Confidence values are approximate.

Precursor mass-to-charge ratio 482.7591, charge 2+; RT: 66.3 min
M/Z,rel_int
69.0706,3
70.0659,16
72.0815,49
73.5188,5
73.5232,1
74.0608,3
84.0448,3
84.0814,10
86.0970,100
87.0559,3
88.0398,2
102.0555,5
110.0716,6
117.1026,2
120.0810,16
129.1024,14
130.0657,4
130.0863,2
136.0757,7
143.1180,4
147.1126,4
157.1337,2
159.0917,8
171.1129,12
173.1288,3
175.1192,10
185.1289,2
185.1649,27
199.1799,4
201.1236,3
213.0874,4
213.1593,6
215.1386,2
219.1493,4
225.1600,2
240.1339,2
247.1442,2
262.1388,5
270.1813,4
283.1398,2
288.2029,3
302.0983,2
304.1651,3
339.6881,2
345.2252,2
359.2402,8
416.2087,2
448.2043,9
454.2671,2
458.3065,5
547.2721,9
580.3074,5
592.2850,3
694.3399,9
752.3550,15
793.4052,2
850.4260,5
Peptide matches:
1. IGVFVGEDK selected as M+1 [very likely, 90%]
2. LVGDELYR [long shot, 10%]
Monoisotopic mass: 962.5073 Da
Share of listed intensity explained: 62%
Bonds covered: 7 of 8
Identified fragments for the first candidate:
72.0815 immonium V
84.0448 immonium E-H2O
84.0814 immonium K-NH3
86.0970 immonium L/I
88.0398 immonium D
102.0555 immonium E
120.0810 immonium F
129.1024 y1-H2O
130.0863 y1-NH3
143.1180 a2
147.1126 y1
171.1129 b2
219.1493 internal VF-CO
247.1442 internal VF
262.1388 y2
270.1813 b3
302.0983 internal GED
304.1651 internal GVF
448.2043 y4
547.2721 y5
694.3399 y6
793.4052 y7
850.4260 y8

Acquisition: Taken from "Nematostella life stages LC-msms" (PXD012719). Sample organism: Nematostella vectensis. The protein sample was treated with trypsin for digestion. Data were collected with HCD fragmentation on Q Exactive.